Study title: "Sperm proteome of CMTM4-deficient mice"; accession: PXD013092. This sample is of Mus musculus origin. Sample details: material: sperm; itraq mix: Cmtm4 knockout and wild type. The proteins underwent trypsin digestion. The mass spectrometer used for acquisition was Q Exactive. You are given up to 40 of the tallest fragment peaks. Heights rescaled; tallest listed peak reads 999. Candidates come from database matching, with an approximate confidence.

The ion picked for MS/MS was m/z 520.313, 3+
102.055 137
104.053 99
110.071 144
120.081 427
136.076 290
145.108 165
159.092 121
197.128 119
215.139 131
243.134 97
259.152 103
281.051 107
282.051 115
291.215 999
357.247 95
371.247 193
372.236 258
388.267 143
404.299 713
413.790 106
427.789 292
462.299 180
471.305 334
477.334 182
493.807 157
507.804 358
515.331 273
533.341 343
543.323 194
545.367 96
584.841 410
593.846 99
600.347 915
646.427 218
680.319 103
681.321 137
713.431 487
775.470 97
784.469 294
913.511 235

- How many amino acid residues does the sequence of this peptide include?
  Number of residues: 11.

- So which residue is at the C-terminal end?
  That is lysine (K).

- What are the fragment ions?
  291.215 → y1
404.299 → y2
533.341 → y3
646.427 → y4
775.470 → y5
259.152 → b1
372.236 → b2
471.305 → b3
600.347 → b4
713.431 → b5
784.469 → b6
913.511 → b7
515.331 → y3-H2O
215.139 → EL-CO internal
243.134 → EL internal
102.055 → immonium E
145.108 → cleaved tag

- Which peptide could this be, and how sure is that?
  1) (itraq4)-NLVELAELELK(itraq4), 99%